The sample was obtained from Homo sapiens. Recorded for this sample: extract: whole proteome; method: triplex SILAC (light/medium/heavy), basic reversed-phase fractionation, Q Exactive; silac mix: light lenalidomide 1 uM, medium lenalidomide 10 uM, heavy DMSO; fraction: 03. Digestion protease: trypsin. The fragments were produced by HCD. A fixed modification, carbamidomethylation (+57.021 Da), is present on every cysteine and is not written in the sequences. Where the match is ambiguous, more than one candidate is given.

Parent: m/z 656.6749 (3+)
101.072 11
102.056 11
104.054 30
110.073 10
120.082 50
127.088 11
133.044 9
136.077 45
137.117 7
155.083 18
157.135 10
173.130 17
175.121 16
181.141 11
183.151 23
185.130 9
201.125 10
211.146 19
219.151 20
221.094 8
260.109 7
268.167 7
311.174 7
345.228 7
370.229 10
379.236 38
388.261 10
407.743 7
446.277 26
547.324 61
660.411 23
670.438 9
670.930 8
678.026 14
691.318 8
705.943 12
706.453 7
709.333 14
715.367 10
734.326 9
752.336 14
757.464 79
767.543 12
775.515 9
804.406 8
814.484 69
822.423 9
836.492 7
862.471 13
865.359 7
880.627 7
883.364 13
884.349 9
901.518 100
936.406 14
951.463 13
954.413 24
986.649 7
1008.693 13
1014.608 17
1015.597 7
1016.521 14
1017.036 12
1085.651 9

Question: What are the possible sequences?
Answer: YGMTEIGMALSGPLTTAVR
Probability correct: 99%
Alternatives: none

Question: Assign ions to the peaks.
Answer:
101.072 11 unknown
102.056 11 E immonium
104.054 30 M immonium
110.073 10 unknown
120.082 50 unknown
127.088 11 int(GP-CO)
133.044 9 unknown
136.077 45 Y immonium
137.117 7 unknown
155.083 18 int(GP)
157.135 10 int(AL-CO)
173.130 17 int(LS-CO)
175.121 16 y(1)
181.141 11 unknown
183.151 23 int(PL-CO)
185.130 9 int(AL)
201.125 10 int(LS)
211.146 19 int(PL)
219.151 20 unknown
221.094 8 b(2)
260.109 7 int(GMA)
268.167 7 int(GPL)
311.174 7 unknown
345.228 7 y(3)
370.229 10 y(7)-H2O 2+
379.236 38 y(7) 2+
388.261 10 unknown
407.743 7 y(8) 2+
446.277 26 y(4)
547.324 61 y(5)
660.411 23 y(6)
670.438 9 unknown
670.930 8 unknown
678.026 14 unknown
691.318 8 unknown
705.943 12 unknown
706.453 7 unknown
709.333 14 unknown
715.367 10 unknown
734.326 9 b(7)-H2O
752.336 14 b(7)
757.464 79 y(7)
767.543 12 unknown
775.515 9 unknown
804.406 8 unknown
814.484 69 y(8)
822.423 9 unknown
836.492 7 unknown
862.471 13 unknown
865.359 7 b(8)-H2O
880.627 7 unknown
883.364 13 unknown
884.349 9 unknown
901.518 100 y(9)
936.406 14 b(9)-H2O
951.463 13 unknown
954.413 24 b(9)
986.649 7 unknown
1008.693 13 unknown
1014.608 17 y(10)
1015.597 7 unknown
1016.521 14 unknown
1017.036 12 unknown
1085.651 9 y(11)

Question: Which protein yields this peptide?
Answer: Malonate--CoA ligase ACSF3, mitochondrial (ACSF3, Q4G176), residues 355 to 373.

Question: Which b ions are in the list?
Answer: b2, b7 and b9.

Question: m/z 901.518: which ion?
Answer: mz=901.518; ion=y(9); description=the last 9 residues (SGPLTTAVR), charge 1+